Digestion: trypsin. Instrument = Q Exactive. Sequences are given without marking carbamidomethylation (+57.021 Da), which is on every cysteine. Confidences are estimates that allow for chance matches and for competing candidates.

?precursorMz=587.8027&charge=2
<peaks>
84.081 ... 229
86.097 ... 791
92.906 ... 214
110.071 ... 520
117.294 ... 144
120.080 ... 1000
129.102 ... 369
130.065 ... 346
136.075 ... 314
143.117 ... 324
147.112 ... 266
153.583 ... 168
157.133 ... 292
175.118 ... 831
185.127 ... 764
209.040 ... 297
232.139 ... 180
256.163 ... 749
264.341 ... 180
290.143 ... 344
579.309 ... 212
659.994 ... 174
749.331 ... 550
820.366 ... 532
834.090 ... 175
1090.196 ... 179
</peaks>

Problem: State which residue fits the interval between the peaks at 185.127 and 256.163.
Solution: The spacing of 71.036 matches alanine (A), whose residue mass is 71.037.

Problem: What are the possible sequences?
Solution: ALAVAGSVTDDR
How sure: very strong

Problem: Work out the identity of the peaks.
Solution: 175.118: y(1); 86.097: imm L/I; 185.127: b(2); 256.163: b(3); 749.331: y(7); 820.366: y(8); 290.143: y(2); 157.133: a(2)

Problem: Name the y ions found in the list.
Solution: y1, y2, y7 and y8.

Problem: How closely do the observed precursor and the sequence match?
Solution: The calculated m/z is 587.8068, so the error is -6.9 ppm.

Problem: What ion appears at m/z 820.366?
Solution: That's y(8) at m/z 820.366, in other words the last 8 residues (AGSVTDDR), charge 1+.

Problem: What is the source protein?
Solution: 3-oxoacyl-[acyl-carrier-protein] reductase FabG (fabG, A0A0K2G7G5), residues 57 to 68.